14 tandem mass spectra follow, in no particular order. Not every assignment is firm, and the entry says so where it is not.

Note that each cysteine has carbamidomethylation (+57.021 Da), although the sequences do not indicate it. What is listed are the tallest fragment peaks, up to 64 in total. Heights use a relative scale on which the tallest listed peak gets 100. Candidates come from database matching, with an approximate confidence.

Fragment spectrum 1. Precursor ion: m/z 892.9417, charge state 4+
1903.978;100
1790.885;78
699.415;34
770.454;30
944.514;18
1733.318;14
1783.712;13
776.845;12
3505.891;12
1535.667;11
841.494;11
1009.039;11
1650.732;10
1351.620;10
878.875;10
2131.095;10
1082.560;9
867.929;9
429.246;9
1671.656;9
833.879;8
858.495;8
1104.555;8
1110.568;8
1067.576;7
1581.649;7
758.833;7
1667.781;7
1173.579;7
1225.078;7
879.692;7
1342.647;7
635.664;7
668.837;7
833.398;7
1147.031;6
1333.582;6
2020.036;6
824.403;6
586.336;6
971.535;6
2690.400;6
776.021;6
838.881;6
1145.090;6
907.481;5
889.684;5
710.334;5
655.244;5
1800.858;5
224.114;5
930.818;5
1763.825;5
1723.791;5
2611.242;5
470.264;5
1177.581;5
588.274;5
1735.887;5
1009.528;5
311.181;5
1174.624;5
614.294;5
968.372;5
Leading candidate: TTNRILASSCCSSNILGSVNVCGFEPDQVKVR 90%
Molecular formula: C147H246N46O51S3
Bonds covered: 13 of 31
Organism: Mus musculus
Order not fixed by the main ion series: T1-I5, C11-S12, G17-C22, G23-E25, P26-R32
Explained peaks: y(7) 841.49 | y(10) 1174.62 | y(16) 1790.89 | y(17) 1903.98 | y(18)++ 1009.04 | y(19) 2131.10 | b(5) 586.34 | b(6) 699.42 | b(7) 770.45 | b(8)++ 429.25 | b(9) 944.51 | b(10) 1104.56 | b(12) 1351.62 | b(14)++ 776.85 | b(15)++ 833.40 | b(12)-H2O 1333.58 | b(14)-NH3 1535.67

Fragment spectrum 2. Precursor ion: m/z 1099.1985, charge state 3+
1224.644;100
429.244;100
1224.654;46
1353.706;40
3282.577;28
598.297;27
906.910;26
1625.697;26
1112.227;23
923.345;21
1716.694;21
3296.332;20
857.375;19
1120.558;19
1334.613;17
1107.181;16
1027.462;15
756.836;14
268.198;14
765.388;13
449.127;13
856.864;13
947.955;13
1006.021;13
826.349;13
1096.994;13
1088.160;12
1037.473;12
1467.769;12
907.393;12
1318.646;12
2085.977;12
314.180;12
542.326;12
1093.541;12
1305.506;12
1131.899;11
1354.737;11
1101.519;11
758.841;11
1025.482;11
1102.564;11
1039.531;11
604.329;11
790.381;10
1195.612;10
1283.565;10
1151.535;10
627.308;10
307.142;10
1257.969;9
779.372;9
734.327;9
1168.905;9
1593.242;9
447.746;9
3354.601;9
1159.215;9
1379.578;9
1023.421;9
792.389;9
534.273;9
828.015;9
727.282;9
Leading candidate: HVNIYYYLEDDSMSVIEPVVENSGIPQGK 90%
Molecular formula: C147H223N35O49S
Bonds covered: 7 of 28
Organism: Mus musculus
Order not fixed by the main ion series: H1-Y6, Y7-E9, D10-S12, M13-I16, P18-G24, P26-K29
Explained peaks: y(4) 429.24 | y(5) 542.33 | y(12) 1224.65 | y(13) 1353.71 | b(6) 790.38 | b(9)++ 598.30 | b(12)++ 756.84 | y(3)-H2O 314.18 | y(12)-NH3++ 604.33 | b(13)-H2O 1625.70 | b(14)-H2O++ 856.86 | b(14)-NH3++ 857.38 | b(15)-NH3++ 906.91 | b(17)-H2O++ 1027.46 | parent-NH3+++ 1093.54

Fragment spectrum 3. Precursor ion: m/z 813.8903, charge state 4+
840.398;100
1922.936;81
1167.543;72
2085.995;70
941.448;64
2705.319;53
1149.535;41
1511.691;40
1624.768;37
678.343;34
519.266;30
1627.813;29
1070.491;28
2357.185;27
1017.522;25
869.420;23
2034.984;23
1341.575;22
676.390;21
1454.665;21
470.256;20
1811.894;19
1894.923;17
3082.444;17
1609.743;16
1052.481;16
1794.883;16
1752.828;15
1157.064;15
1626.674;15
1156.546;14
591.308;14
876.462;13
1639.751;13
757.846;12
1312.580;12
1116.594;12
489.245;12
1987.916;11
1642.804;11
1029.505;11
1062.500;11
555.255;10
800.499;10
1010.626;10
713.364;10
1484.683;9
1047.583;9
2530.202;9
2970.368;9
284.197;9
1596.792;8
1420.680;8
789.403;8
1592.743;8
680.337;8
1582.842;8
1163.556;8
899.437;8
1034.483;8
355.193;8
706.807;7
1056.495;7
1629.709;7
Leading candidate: VALMGGSHGGFLSCHLIGQYPETYSACIAR 90%
Molecular formula: C142H218N40O42S3
Bonds covered: 12 of 29
Organism: Mus musculus
Order not fixed by the main ion series: V1-A2, M4-H15, Y24-A26, C27-R30
Explained peaks: y(4) 519.27 | y(7) 840.40 | y(8) 941.45 | y(9) 1070.49 | y(10) 1167.54 | y(28) 3082.44 | b(3) 284.20 | b(15) 1511.69 | b(16) 1624.77 | b(17)++ 869.42 | b(18) 1794.88 | b(19) 1922.94 | b(20) 2086.00 | b(22)++ 1156.55 | y(9)-H2O 1052.48 | y(10)-H2O 1149.54 | y(11)-H2O 1312.58 | b(20)-H2O++ 1034.48

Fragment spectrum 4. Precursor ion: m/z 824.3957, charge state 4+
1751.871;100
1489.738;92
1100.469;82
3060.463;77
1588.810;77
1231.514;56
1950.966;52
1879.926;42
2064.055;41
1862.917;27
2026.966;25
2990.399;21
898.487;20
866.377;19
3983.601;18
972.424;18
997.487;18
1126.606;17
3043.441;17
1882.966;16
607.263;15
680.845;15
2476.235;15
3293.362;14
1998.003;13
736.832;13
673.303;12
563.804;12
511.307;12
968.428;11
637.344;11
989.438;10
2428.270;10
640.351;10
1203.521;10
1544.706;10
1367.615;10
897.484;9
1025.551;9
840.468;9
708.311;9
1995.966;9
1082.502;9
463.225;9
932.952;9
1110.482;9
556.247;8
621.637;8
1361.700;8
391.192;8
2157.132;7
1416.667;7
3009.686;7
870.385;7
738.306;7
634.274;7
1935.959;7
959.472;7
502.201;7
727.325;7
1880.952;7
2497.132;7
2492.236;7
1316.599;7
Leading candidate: AYAANSHQEQMLAQYVESFTQGSIEAHKR 99%
Molecular formula: C142H216N42O47S
Bonds covered: 17 of 28
Order not fixed by the main ion series: A1-Y2, A3-E9, S23-I24, A26-R29
Explained peaks: y(4) 511.31 | y(5) 640.35 | y(7) 840.47 | y(8) 897.48 | y(9) 1025.55 | y(10) 1126.61 | y(10)++ 563.80 | y(11)++ 637.34 | y(12)++ 680.85 | y(13) 1489.74 | y(14) 1588.81 | y(15) 1751.87 | y(16) 1879.93 | y(17) 1950.97 | y(18) 2064.06 | y(27) 3060.46 | b(9) 972.42 | b(10) 1100.47 | b(11) 1231.51 | b(13)++ 708.31 | y(16)-NH3 1862.92 | y(27)-NH3 3043.44 | b(11)-H2O++ 607.26 | a(11) 1203.52

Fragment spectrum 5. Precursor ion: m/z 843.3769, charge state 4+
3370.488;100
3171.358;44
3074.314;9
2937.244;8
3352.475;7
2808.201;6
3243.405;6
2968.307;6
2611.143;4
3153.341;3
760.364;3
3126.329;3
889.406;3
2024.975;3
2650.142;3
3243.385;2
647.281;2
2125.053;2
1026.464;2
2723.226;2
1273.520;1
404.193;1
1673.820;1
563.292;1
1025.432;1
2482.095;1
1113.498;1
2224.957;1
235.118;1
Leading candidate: KAPHEGTPSERPTEGVCTYCSHEIQDCPK 90%
Molecular formula: C139H216N42O50S3
Bonds covered: 13 of 28
Order not fixed by the main ion series: K1-A2, G6-T7, P8-V16, C17-Y19, Q25-D26, C27-K29
Explained peaks: y(3) 404.19 | y(5) 647.28 | y(6) 760.36 | y(7) 889.41 | y(8) 1026.46 | y(9) 1113.50 | y(10) 1273.52 | y(22) 2650.14 | y(24) 2808.20 | y(25) 2937.24 | y(26) 3074.31 | y(26)+++ 1025.43 | y(27) 3171.36 | b(5) 563.29 | b(16) 1673.82 | b(22) 2482.10 | b(23) 2611.14 | y(27)-H2O 3153.34 | parent 3370.49 | internal PH 235.12

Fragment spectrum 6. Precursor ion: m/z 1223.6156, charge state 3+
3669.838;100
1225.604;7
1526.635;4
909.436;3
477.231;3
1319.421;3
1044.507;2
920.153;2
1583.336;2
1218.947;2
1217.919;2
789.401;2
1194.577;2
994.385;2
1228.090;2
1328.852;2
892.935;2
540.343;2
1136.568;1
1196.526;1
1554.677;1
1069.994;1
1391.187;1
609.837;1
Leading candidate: VLIVDWDVHHGQGTQFIFDQDPSVLYFSIHR 60% or other 40%
Explained peaks: y(10)++ 609.84 | y(21)++ 1228.09 | b(5) 540.34 | parent-NH3+++ 1217.92

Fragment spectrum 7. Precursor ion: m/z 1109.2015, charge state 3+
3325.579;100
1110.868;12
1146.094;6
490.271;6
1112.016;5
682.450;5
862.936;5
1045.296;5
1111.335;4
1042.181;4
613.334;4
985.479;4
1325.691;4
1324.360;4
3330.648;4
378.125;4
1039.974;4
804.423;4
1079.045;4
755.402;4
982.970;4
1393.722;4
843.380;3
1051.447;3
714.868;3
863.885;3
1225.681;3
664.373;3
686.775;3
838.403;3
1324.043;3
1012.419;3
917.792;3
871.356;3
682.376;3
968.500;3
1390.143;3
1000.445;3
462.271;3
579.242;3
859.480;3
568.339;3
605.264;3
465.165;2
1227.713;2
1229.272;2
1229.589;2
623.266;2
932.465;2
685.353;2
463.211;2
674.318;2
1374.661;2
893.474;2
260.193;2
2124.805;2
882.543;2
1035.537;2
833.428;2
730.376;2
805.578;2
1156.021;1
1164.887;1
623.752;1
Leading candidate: SDDFLLGNHGYDNALAEMHPIFLAHGPAFR 60% or other 40%
Explained peaks: y(4) 490.27 | y(7) 755.40 | y(11) 1225.68 | y(11)++ 613.33 | y(25)++ 1374.66 | b(4) 465.17 | b(21)++ 1156.02 | b(25)++ 1390.14 | b(16)-H2O++ 843.38 | parent 3325.58

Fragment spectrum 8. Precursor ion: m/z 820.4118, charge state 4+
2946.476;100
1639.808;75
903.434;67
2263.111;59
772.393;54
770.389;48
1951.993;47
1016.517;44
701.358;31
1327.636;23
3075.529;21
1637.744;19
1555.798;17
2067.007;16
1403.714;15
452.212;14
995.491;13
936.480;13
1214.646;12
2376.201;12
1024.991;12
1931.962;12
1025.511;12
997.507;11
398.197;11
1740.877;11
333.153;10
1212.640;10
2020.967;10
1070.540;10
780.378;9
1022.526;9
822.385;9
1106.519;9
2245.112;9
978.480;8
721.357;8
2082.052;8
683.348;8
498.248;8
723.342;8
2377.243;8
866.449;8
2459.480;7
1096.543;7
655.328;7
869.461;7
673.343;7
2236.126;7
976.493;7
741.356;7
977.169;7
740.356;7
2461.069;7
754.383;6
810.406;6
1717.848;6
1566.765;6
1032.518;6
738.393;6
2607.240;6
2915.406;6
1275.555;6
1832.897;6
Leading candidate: GFQPSRPTAQQEPDGKPASSPVIMASQTTHK 90%
Molecular formula: C140H224N42O47S
Bonds covered: 12 of 30
Organism: Mus musculus
Order not fixed by the main ion series: G1-F2, P4-R6, T8-Q10, Q11-E12, P13-S20, P21-V22, S26-H30
Explained peaks: y(6) 701.36 | y(7) 772.39 | y(8) 903.43 | y(9) 1016.52 | y(11) 1212.64 | y(19) 1951.99 | y(19)++ 976.49 | y(28) 2946.48 | y(29)+++ 1025.51 | b(3) 333.15 | b(6) 673.34 | b(7) 770.39 | b(10) 1070.54 | b(12) 1327.64 | b(20) 2067.01 | b(22) 2263.11 | b(23) 2376.20 | b(30)++ 1566.77 | y(6)-H2O 683.35 | y(7)-H2O 754.38 | y(20)-NH3++ 1032.52 | y(21)-NH3++ 1096.54 | b(6)-H2O 655.33 | b(20)-H2O++ 1024.99 | b(22)-H2O 2245.11 | parent++ 1639.81

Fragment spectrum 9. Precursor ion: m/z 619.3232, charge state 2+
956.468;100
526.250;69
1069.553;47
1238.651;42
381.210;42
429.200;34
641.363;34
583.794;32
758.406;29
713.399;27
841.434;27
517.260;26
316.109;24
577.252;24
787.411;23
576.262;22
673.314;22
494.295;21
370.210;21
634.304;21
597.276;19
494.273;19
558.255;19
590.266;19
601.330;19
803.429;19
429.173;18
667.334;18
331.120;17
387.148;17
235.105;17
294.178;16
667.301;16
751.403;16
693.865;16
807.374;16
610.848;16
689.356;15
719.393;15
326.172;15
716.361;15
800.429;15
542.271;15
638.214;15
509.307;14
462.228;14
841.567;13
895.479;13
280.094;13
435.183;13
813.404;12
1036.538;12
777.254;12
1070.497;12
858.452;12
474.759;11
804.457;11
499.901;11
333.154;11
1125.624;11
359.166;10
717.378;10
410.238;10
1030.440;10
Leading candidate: APIDEAFLYAK 99%
Molecular formula: C59H88N12O17
Bonds covered: 7 of 10
Organism: Mus musculus
Order not fixed by the main ion series: A1-P2, Y9-K11
Explained peaks: y(3) 381.21 | y(4) 494.30 | y(5) 641.36 | y(7) 841.43 | y(8) 956.47 | y(9) 1069.55 | b(5) 526.25 | internal PID 326.17 | internal PIDEAF 673.31

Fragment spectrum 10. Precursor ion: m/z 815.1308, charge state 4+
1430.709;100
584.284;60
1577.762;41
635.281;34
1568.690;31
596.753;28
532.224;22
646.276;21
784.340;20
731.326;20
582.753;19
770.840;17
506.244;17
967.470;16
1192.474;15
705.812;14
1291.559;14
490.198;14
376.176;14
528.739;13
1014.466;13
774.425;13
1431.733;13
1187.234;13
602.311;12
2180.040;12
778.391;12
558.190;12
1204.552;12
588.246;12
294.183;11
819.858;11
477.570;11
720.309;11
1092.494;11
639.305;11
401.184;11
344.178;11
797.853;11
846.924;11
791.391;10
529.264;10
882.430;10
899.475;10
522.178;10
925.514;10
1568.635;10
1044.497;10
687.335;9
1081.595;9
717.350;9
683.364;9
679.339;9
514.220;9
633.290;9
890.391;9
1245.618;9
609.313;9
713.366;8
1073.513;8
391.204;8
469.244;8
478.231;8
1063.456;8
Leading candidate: RHPDEPSEDEVFELFPMFMGGLLSAHNR 90%
Molecular formula: C144H213N39O44S2
Bonds covered: 9 of 27
Organism: Mus musculus
Order not fixed by the main ion series: R1-D4, P6-D9, F12-E13, P16-L23, S24-R28
Explained peaks: y(5) 584.28 | y(13) 1430.71 | y(13)+++ 477.57 | y(14) 1577.76 | b(4) 506.24 | b(5) 635.28 | b(9) 1063.46 | b(9)++ 532.22 | b(10) 1192.47 | b(10)++ 596.75 | b(11) 1291.56 | b(11)++ 646.28 | b(13)++ 784.34 | b(7)-H2O++ 401.18

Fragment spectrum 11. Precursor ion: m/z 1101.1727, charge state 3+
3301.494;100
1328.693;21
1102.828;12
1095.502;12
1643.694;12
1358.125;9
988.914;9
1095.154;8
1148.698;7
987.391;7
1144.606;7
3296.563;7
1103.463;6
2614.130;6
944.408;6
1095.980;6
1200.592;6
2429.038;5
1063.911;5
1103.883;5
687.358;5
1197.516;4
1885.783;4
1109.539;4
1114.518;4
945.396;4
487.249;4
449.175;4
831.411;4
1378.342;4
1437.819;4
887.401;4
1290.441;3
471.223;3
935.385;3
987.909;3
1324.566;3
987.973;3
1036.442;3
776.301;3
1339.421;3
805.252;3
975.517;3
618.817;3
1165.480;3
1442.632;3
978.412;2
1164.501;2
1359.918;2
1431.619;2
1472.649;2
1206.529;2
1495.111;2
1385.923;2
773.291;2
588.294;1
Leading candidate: SGSRPELGEDIEDEEQDSPSGLTWVTENPK 90%
Molecular formula: C138H213N37O57
Bonds covered: 9 of 29
Organism: Mus musculus
Order not fixed by the main ion series: S1-E15, Q16-S18, P19-S20, G21-L22, N28-K30
Explained peaks: y(4) 487.25 | y(5) 588.29 | y(6) 687.36 | y(10) 1144.61 | y(12) 1328.69 | b(15) 1643.69 | b(18)++ 987.39 | b(22)++ 1164.50 | b(23) 2429.04 | b(27)++ 1472.65 | b(17)-NH3++ 935.39 | b(18)-H2O++ 978.41 | b(23)-NH3++ 1206.53 | parent-H2O+++ 1095.15 | parent-NH3+++ 1095.50 | parent 3301.49

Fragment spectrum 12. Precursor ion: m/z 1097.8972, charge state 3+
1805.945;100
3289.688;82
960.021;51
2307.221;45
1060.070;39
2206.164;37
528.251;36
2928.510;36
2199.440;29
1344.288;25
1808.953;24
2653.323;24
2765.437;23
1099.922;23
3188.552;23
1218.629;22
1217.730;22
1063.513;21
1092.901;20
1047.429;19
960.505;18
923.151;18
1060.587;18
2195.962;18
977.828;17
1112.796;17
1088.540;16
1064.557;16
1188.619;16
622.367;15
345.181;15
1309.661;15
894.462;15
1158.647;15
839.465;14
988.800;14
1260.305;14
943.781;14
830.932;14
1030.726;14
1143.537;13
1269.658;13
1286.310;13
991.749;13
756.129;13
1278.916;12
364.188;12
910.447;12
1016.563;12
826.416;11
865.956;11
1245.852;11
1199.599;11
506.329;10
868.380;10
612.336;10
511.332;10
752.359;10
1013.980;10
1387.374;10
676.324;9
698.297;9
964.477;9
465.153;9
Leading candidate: SYIYLDTETSSILPCNQIHTVQAHFILK 90%
Molecular formula: C149H231N37O45S
Bonds covered: 9 of 27
Order not fixed by the main ion series: S1-I3, L5-T7, P14-K28
Explained peaks: y(15) 1805.95 | y(16)++ 960.02 | y(17)++ 1016.56 | y(18)++ 1060.07 | y(19) 2206.16 | y(20) 2307.22 | y(21)++ 1218.63 | y(24) 2765.44 | y(25) 2928.51 | b(3) 364.19 | y(7)-NH3 839.47 | y(15)-H2O++ 894.46

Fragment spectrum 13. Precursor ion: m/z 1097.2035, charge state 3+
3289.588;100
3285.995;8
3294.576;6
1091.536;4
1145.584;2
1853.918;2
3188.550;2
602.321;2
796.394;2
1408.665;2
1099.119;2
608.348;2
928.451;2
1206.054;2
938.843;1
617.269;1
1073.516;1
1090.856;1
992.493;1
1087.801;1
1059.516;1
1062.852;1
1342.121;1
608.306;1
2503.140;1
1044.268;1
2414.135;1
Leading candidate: ASLVHVGSQPHTEFTFDQYSSGQAIQDAIR 60% or other 40%
Explained peaks: y(5) 602.32 | y(11) 1145.58 | y(21)++ 1206.05 | y(24)++ 1342.12 | y(29)+++ 1073.52 | b(15)++ 796.39 | b(26)++ 1408.67 | parent-NH3+++ 1091.54 | parent 3289.59

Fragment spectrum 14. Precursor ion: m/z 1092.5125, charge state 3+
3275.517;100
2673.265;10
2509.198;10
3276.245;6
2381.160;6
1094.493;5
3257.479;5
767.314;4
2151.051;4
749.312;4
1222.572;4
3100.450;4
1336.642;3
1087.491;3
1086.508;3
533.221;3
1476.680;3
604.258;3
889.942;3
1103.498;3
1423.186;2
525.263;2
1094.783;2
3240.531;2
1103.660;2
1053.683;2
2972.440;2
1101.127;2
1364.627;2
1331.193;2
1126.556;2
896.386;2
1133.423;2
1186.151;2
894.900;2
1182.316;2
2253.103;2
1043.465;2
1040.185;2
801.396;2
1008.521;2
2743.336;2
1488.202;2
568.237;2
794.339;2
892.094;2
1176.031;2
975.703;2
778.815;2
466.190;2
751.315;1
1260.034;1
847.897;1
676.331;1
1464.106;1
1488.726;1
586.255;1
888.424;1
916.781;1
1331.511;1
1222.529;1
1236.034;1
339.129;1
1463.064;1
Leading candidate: SSQETAYQETPFQDLVTQNRPSQDSQYK 90%
Molecular formula: C139H211N39O53
Bonds covered: 10 of 27
Organism: Mus musculus
Order not fixed by the main ion series: S1-T5, F12-Q13, D14-Q18, N19-D24, S25-K28
Explained peaks: y(4) 525.26 | y(10) 1222.57 | y(15)++ 889.94 | y(18) 2151.05 | y(19)++ 1126.56 | y(20) 2381.16 | y(21) 2509.20 | y(22)++ 1336.64 | y(23) 2743.34 | b(5) 533.22 | b(6) 604.26 | b(7) 767.31 | b(11) 1222.53 | y(6)-NH3 751.32 | b(6)-H2O 586.26 | b(7)-H2O 749.31 | parent-H2O+++ 1086.51 | parent 3275.52

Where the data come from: Organism of origin: Mus musculus. Cleavage enzyme: trypsin. Data acquired on timsTOF Pro. The peak lists were processed by MaxQuant, which moves fragments of known charge to their 1+ m/z.